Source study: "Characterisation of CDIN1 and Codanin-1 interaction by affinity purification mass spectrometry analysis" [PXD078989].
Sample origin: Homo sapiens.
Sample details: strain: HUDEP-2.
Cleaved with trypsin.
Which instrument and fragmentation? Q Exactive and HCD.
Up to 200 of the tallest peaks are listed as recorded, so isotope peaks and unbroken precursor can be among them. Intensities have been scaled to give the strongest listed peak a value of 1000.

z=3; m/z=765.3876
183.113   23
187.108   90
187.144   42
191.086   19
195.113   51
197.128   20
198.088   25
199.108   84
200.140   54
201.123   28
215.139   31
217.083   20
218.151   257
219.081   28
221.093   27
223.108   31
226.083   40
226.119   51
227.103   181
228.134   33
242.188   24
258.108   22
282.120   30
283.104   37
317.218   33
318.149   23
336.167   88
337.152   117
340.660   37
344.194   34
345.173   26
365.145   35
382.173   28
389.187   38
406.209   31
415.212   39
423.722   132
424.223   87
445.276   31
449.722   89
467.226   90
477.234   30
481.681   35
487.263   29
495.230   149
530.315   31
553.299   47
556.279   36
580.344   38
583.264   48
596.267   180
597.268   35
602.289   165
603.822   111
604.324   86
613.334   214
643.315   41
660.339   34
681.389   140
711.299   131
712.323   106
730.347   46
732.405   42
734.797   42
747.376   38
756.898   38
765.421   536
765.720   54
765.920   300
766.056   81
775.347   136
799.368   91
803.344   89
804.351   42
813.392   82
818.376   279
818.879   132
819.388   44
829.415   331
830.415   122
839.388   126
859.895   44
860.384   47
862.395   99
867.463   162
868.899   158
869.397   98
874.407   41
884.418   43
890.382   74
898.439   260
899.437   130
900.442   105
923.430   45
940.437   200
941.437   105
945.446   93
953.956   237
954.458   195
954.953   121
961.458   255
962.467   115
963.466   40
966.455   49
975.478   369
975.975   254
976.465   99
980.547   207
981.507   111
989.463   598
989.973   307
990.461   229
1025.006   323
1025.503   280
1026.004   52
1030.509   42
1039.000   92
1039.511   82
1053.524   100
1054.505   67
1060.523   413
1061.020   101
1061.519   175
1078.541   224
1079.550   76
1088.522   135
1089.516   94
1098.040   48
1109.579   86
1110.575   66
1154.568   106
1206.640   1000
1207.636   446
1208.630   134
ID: VSSGRDLNC[+57.0215]VPEIADTLGAVAK with a sodium ion in place of a proton (+21.982 Da); the site is not settled, probability 0.90
Species: Homo sapiens; Neutral mass: 2293.141 Da
Fragment annotation: 187.108 is b(2) | 187.144 is TL-28 internal | 197.128 is VP internal | 199.108 is PE-28 internal | 200.140 is y(2)-18 | 201.123 is y(2)-17 | 215.139 is TL internal | 218.151 is y(2) | 227.103 is PE internal | 228.134 is LN internal | 317.218 is y(3) | 406.209 is b(8)-18^2 | 415.212 is b(8)^2 | 445.276 is y(5) | 487.263 is b(5) | 495.230 is b(9)^2 | 602.289 is b(6) | 603.822 is y(12)^2 | 604.324 is y(12)^2 13C | 818.376 is b(15)^2 | 818.879 is b(15)^2 13C | 819.388 is b(15)^2 13C2 | 829.415 is b(8) | 830.415 is b(8) 13C | 859.895 is b(16)-18^2 | 860.384 is b(16)-17^2 | 867.463 is y(9) | 868.899 is b(16)^2 | 869.397 is b(16)^2 13C | 945.446 is b(18)-17^2 | 953.956 is b(18)^2 | 954.458 is b(18)^2 13C | 954.953 is b(18)^2 13C2 | 961.458 is a(9) | 962.467 is a(9) 13C | 963.466 is a(9) 13C2 | 980.547 is y(10) | 989.463 is b(9) | 990.461 is b(9) 13C | 1030.509 is b(20)-17^2 | 1039.000 is b(20)^2 | 1054.505 is y(20)^2 | 1060.523 is a(10) | 1061.519 is a(10) 13C | 1088.522 is b(10) | 1089.516 is b(10) 13C | 1098.040 is y(21)^2 | 1109.579 is y(11) | 1110.575 is y(11) 13C | 1206.640 is y(12) | 1207.636 is y(12) 13C | 1208.630 is y(12) 13C2